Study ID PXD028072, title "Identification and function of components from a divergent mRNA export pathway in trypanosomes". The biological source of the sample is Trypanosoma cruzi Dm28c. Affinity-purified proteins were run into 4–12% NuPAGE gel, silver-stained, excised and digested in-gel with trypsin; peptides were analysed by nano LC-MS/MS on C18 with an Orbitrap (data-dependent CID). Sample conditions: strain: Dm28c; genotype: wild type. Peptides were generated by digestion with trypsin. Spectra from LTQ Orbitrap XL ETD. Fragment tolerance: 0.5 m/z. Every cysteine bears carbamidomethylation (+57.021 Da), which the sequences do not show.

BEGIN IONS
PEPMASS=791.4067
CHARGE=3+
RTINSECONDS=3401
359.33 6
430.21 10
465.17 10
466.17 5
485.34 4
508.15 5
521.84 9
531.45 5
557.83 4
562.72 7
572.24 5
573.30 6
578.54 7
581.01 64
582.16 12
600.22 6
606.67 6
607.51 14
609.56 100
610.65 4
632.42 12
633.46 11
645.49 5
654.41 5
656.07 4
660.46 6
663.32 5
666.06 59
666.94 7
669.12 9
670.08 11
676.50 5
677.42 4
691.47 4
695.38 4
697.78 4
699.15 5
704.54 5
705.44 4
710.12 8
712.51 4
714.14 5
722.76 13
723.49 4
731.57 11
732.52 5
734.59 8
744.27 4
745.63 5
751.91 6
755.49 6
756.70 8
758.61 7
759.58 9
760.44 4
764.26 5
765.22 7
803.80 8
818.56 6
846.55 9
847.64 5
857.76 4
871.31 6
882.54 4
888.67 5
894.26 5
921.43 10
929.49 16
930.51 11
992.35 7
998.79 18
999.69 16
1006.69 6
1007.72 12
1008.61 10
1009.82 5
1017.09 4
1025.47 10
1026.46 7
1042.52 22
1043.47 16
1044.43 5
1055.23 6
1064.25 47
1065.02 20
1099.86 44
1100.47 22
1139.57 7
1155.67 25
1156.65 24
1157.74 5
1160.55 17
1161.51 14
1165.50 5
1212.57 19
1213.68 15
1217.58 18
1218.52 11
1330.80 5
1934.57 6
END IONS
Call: LLQQNM[+15.9949]NAILGPGCDVTTALAR (0.99)
PTMs: oxidation on M6 | Monoisotopic mass: 2371.1988 Da | Error: -0.2 ppm | Intensity explained: 59% | Bond coverage: 14 of 21 | Protein: Phosphotransferase (TCDM_04644, V5BQ43) | Residues: 432-453 | Order not fixed by the main ion series: L1-N5, N7-A8, P12-C14
Fragment assignments: 359.33 [y3], 430.21 [y4], 465.17 [b4-H2O or b8 2+], 521.84 [b9 2+], 531.45 [y5], 581.01 [y11 2+], 609.56 [y12 2+], 632.42 [y6], 666.06 [y13 2+], 722.76 [y14 2+], 731.57 [y7], 732.52 [y7 isotope], 744.27 [b6], 846.55 [y8], 847.64 [y8 isotope], 888.67 [y17 2+], 921.43 [b17 2+], 929.49 [b8], 930.51 [b8 isotope], 998.79 [b19-H2O 2+], 1007.72 [b19 2+], 1025.47 [b9-NH3], 1026.46 [b9-NH3 isotope], 1042.52 [b9], 1043.47 [b9 isotope], 1064.25 [b20 2+], 1099.86 [b21 2+], 1155.67 [b10], 1160.55 [y11], 1161.51 [y11 isotope], 1212.57 [b11], 1213.68 [b11 isotope], 1217.58 [y12], 1218.52 [y12 isotope], 1330.80 [y13]